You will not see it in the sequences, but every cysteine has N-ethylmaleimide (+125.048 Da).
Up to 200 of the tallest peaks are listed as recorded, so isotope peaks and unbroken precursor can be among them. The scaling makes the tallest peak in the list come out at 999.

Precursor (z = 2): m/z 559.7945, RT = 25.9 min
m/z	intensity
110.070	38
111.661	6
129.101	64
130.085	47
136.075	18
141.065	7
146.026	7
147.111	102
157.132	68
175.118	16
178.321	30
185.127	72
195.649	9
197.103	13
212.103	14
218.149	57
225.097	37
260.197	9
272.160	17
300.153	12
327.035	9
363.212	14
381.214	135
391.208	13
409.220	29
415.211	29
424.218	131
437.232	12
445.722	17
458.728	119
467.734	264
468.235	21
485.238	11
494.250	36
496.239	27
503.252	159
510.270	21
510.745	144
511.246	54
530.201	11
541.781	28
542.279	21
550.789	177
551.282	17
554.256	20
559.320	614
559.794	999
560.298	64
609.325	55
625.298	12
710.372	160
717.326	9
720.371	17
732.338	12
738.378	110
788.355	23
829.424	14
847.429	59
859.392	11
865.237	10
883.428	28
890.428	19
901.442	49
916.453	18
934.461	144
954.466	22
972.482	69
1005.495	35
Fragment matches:
mz,ion
147.111,y1 +K
218.149,y2 +A
381.214,y3 +Y
496.239,y4 +D
609.325,y5 +L
710.372,y6 +T
847.429,y7 +H
424.218,y7 2+
934.461,y8 +S
467.734,y8 2+
1005.495,y9 +A
503.252,y9 2+
185.127,b2 +LA
272.160,b3 +S
409.220,b4 +H
510.270,b5 +T
738.378,b7 +LD
901.442,b8 +Y
972.482,b9 +A
129.101,y1-H2O
130.085,y1-NH3
829.424,y7-H2O
415.211,y7-H2O 2+
916.453,y8-H2O
458.728,y8-H2O 2+
494.250,y9-H2O 2+
391.208,b4-H2O
720.371,b7-H2O
883.428,b8-H2O
954.466,b9-H2O
157.132,a2
550.789,prec-H2O 2+
551.282,prec-NH3 2+
559.794,prec 2+
197.103,SH-CO internal
225.097,SH internal
110.070,imm(H)
136.075,imm(Y)
468.235,y8 2+ 13C
560.298,prec 2+ 13C
Interpretation: LASHTLDYAK
Estimated confidence: 0.99
PTMs: none
Theoretical neutral mass: 1117.5768 Da
Precursor error: -2.1 ppm
Share of listed intensity explained: 75%
Backbone bonds with an ion: 9 of 9
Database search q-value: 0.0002
Observed mass: 1117.574 Da
Order taken from the database: none

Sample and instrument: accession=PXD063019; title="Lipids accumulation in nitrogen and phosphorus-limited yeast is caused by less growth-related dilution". The study's record names Yarrowia lipolytica and Rhodotorula toruloides. enzyme=trypsin. The fragmentation method was HCD.